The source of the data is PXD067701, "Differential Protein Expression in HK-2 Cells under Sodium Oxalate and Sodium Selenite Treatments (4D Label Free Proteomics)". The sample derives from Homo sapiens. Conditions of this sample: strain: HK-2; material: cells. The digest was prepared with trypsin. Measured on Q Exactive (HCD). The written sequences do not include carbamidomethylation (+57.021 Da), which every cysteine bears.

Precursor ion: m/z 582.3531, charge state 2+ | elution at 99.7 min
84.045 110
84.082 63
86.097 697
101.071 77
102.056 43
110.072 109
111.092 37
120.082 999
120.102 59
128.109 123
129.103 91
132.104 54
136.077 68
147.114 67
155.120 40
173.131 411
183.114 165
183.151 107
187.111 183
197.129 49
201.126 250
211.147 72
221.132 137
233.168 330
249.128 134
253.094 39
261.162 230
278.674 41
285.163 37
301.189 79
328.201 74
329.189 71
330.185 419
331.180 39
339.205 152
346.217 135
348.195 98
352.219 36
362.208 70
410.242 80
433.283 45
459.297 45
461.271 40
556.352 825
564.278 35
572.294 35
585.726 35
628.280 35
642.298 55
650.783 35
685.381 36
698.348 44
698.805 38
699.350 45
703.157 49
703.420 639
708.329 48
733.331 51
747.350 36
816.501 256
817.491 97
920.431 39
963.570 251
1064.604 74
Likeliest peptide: VTFLFPIQAK
Estimated confidence: almost certain
PTMs: none | Chemical formula: C58H90N12O13 | Theoretical neutral mass: 1162.6750 Da | Mass error: +14.3 ppm | Bonds covered: 8 of 9 | Source protein: Nucleolar RNA helicase 2 (DDX21, Q9NR30) | Location: 206-215 | Taxon: Homo sapiens | Specificity: one end was not made by the enzyme | Order taken from the database: Q8-A9
Labelled peaks: 84.05 immonium Q-NH3 | 84.08 immonium K-NH3 | 86.10 immonium L/I | 101.07 immonium Q | 120.08 immonium F | 129.10 y1-H2O | 147.11 y1 | 173.13 a2 | 183.11 b2-H2O | 183.15 internal PI-CO | 201.13 b2 | 211.15 internal PI | 221.13 internal TF-CO | 233.17 internal FL-CO | 249.13 internal TF | 261.16 internal FL | 278.67 y5++ | 328.20 y3-H2O | 329.19 y3-NH3 | 330.19 b3-H2O | 339.21 internal PIQ | 346.22 y3 | 348.20 b3 | 352.22 y6++ | 362.21 internal TFL | 410.24 internal PIQA | 433.28 a4 | 459.30 y4 | 461.27 b4 | 556.35 y5 | 703.42 y6 | 816.50 y7 | 963.57 y8 | 1064.60 y9